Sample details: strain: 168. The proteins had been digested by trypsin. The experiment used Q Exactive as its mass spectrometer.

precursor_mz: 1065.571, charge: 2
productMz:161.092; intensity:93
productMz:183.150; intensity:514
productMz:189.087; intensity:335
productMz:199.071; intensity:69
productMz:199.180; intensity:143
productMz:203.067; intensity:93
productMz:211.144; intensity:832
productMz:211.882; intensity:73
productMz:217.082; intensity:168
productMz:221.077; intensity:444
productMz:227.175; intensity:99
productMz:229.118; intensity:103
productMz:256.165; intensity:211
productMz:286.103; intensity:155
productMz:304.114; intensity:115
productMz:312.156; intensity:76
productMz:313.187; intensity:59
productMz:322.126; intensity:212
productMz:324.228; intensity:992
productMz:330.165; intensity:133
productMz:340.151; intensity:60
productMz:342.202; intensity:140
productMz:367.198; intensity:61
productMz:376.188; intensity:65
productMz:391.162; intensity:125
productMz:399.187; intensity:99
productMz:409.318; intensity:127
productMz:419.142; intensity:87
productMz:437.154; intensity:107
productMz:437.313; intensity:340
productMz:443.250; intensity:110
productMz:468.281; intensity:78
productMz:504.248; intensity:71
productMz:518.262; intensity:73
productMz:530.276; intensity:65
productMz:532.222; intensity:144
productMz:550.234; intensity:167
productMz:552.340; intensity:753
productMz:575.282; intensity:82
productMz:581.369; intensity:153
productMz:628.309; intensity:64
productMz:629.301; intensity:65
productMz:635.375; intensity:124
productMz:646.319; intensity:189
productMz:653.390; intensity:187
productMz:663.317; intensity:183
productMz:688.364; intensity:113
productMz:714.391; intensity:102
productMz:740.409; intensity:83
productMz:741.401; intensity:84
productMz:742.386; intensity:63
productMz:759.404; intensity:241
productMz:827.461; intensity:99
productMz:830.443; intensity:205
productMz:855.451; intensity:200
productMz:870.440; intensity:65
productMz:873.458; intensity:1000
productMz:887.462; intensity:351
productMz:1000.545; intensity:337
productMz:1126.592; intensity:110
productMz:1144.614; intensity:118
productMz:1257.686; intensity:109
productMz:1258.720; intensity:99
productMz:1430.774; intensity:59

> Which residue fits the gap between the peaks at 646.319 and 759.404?
The residue matching the gap of 113.085 is leucine or isoleucine (L/I), residue mass 113.084.

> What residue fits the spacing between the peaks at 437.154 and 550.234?
Gap: 113.080 | Match: leucine or isoleucine (L/I) | Residue mass: 113.084

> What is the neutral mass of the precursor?
2129.127 Da, from (m/z − 1.00728) × 2.

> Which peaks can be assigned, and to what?
y2+ +SD at 221.077, y3+ +T at 322.126, y4+ +D at 437.154, y5+ +L at 550.234, y6+ +L at 663.317, y8+ +PI at 873.458, b3+ +AAL at 256.165, b5+ +FD at 518.262, b6+ +Q at 646.319, b7+ +L at 759.404, b8+ +A at 830.443, b9+ +G at 887.462, b10+ +I at 1000.545, b13+ +SGI at 1257.686, y2-H2O+ at 203.067, y3-H2O+ at 304.114, y4-H2O+ at 419.142, y5-H2O+ at 532.222, y8-H2O+ at 855.451, b6-H2O+ at 628.309, b7-H2O+ at 741.401, b7-NH3+ at 742.386, b9-NH3+ at 870.440, b12-H2O+ at 1126.592, internal-TS-CO at 161.092, internal-IP-CO at 183.150, internal-TS at 189.087, internal-DT-H2O at 199.071, internal-IL-CO at 199.180, internal-IP at 211.144, internal-DT at 217.082, internal-IL at 227.175, internal-LD at 229.118, internal-LDT-H2O at 312.156, internal-QLA at 313.187, internal-IPI at 324.228, internal-LDT at 330.165, internal-LLD at 342.202, internal-LFD at 376.188, internal-FDQ at 391.162, internal-IPIL at 437.313, internal-LLDT at 443.250, internal-LFDQ at 504.248, internal-PILLD at 552.340, internal-PILLDT at 653.390

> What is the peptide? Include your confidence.
  AALFDQLAGISGIPILLDTSD, secure, 99%